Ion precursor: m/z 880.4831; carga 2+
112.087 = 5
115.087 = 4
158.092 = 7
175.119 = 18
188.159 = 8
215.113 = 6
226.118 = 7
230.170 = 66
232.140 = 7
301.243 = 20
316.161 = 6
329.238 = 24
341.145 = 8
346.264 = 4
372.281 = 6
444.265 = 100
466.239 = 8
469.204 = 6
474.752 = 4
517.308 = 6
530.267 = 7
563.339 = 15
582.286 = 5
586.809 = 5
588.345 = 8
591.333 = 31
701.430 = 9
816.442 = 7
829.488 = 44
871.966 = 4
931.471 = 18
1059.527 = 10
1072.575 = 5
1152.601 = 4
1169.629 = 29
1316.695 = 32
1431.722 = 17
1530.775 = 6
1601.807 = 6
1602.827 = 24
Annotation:
m/z 112.087: Imm-R-NH3
m/z 158.092: y1-NH3
m/z 175.119: y1
m/z 215.113: y2-NH3
m/z 226.118: internal-PQ
m/z 230.170: intact tag
m/z 232.140: y2
m/z 301.243: a1
m/z 316.161: y3-NH3
m/z 329.238: b1
m/z 341.145: internal-PQD
m/z 444.265: b2
m/z 469.204: internal-PQDQ
m/z 517.308: y5
m/z 563.339: a3
m/z 582.286: internal-PQDQL
m/z 588.345: y6
m/z 591.333: b3
m/z 701.430: y7
m/z 816.442: b5
m/z 829.488: y8
m/z 871.966: precursor-NH3 2+
m/z 931.471: b6
m/z 1059.527: b7
m/z 1072.575: y10
m/z 1152.601: y11-NH3
m/z 1169.629: y11
m/z 1316.695: y12
m/z 1431.722: y13
Likeliest peptide: [+229.1629]-VDFPQDQLAALTGR (99%)
Modified residues: a TMT 6/10/11-plex tag on the N-terminus; Elemental formula: C75[13C]4H127N20[15N]O24; Theoretical neutral mass: 1758.9467 Da; Precursor mass error: +2.8 ppm; Explained intensity: 86%; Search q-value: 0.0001; Protein match: Malate dehydrogenase, mitochondrial (MDH2, A0A5F9CN88); Protein positions: 258-271; Protein's organism: Oryctolagus cuniculus; Order not shown by the fragments: A10-T12

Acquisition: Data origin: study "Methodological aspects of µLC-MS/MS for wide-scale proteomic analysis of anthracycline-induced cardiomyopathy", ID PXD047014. The biological source of the sample is Oryctolagus cuniculus. The sample: strain: New Zealand White; material: left ventricular myocardium; tmt channels: daunorubicin-treated and saline control, 3 animals each. Enzymatic digestion was performed using trypsin. The spectra come from Q Exactive, and fragmentation was by HCD.